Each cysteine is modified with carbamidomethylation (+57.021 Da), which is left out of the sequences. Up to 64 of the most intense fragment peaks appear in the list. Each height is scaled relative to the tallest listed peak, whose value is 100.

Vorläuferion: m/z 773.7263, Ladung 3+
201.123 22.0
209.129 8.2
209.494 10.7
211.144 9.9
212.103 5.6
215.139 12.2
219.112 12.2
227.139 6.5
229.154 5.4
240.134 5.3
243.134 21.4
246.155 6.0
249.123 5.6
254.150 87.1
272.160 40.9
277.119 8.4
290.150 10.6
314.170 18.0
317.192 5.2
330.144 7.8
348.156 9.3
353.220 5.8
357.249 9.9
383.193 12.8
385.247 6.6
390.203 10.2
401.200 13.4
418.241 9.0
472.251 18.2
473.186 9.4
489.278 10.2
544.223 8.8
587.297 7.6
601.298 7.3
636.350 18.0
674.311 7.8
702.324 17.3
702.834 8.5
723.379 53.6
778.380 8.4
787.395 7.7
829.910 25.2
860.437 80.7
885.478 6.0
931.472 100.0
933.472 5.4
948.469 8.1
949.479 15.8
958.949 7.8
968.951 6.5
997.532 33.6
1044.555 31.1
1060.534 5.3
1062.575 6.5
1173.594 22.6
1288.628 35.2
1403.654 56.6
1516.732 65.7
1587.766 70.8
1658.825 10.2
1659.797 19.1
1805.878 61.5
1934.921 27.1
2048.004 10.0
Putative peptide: LSALEFAALDDEIAHSFATAAR
Confidence: 99%
Elemental formula: C103H159N27O34
Calculated monoisotopic mass: 2318.1543 Da
Explained intensity: 82%
Backbone bonds with an ion: 19 of 21
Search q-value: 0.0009
From protein: Anhydro-N-acetylmuramic acid kinase (anmK, B1XMP0)
Position in protein: 58-79
Fragment assignments: 201.12 [b2], 215.14 [internal LE-CO], 219.11 [internal FA], 243.13 [internal LE], 246.16 [y2], 249.12 [internal EF-CO], 254.15 [b3-H2O], 272.16 [b3], 277.12 [internal EF], 290.15 [internal FAA], 314.17 [internal ALE], 317.19 [y3], 330.14 [internal EFA-H2O], 348.16 [internal EFA], 357.25 [a4], 385.25 [b4], 390.20 [internal LEF], 401.20 [internal SALE], 418.24 [y4], 472.25 [y5-NH3], 473.19 [internal LDDE], 489.28 [y5], 587.30 [y11²⁺], 636.35 [y6], 702.32 [y13²⁺], 723.38 [y7], 829.91 [y16²⁺], 860.44 [y8], 931.47 [y9], 958.95 [y18-H2O²⁺], 1044.56 [y10], 1173.59 [y11], 1288.63 [y12], 1403.65 [y13], 1516.73 [y14], 1587.77 [y15], 1658.83 [y16], 1805.88 [y17], 1934.92 [y18], 2048.00 [y19]

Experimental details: The study's record names Synechococcus sp. and Picosynechococcus sp. PCC 7002. Sample conditions: strain: PCC 7002; material: cells; medium: A+ medium, 37 °C, continuous light; treatment: biotin-phenol 2.5 mM 30 min then H2O2 10 mM 1 min (APEX2 labelling); extract: streptavidin enrichment of biotinylated proteins, on-bead trypsin digest. The digesting enzyme was trypsin. MS instrument: Q Exactive HF-X. Peaks come from MaxQuant's processed lists, in which most multiply charged fragments are given as 1+.